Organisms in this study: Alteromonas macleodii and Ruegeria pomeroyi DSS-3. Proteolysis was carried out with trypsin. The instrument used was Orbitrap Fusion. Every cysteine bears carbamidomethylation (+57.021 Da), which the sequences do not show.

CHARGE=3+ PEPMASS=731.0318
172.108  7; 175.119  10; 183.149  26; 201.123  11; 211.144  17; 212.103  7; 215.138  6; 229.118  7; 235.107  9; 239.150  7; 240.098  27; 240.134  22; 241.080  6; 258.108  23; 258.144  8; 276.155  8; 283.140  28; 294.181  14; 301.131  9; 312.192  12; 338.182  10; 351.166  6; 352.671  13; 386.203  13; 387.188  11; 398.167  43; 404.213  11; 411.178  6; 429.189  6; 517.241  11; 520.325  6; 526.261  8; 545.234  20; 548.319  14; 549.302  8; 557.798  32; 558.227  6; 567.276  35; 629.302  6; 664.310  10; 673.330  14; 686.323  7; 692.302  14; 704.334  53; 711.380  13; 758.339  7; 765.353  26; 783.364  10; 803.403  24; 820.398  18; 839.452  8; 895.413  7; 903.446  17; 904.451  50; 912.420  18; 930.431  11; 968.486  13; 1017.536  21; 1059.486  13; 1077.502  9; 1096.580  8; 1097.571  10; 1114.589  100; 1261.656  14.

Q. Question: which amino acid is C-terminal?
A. Lysine, symbol K.

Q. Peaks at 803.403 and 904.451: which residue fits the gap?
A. Gap 101.048: threonine (T), residue mass 101.048.

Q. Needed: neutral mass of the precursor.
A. Taking the proton mass 1.00728 off the m/z and then multiplying by 3 gives 2190.074 Da.

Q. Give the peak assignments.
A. 276.155 y2, 404.213 y3, 567.276 y4, 704.334 y5, 352.671 y5++, 803.403 y6, 904.451 y7, 1017.536 y8, 1114.589 y9, 557.798 y9++, 1261.656 y10, 903.446 y15++, 258.108 b2, 386.203 b3, 783.364 b7, 930.431 b8, 1077.502 b9, 258.144 y2-H2O, 387.188 y3-NH3, 686.323 y5-H2O, 1096.580 y9-H2O, 1097.571 y9-NH3, 240.098 b2-H2O, 241.080 b2-NH3, 765.353 b7-H2O, 912.420 b8-H2O, 1059.486 b9-H2O, 183.149 int(PL-CO), 201.123 int(TV), 211.144 int(PL), 215.138 int(LT), 283.140 int(PGQ), 294.181 int(PLT-H2O), 301.131 int(HY), 312.192 int(PLT), 338.182 int(TVH), 398.167 int(PGQD), 429.189 int(HYQ), 545.234 int(PGQDF), 548.319 int(PLTVH), 558.227 int(HYQE), 692.302 int(PGQDFF), 711.380 int(PLTVHY)

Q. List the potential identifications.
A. EQKPGQDFFPLTVHYQEK, secure

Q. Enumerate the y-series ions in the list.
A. y2, y3, y4, y5, y6, y7, y8, y9, y10 and y15.

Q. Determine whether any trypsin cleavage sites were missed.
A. No, none.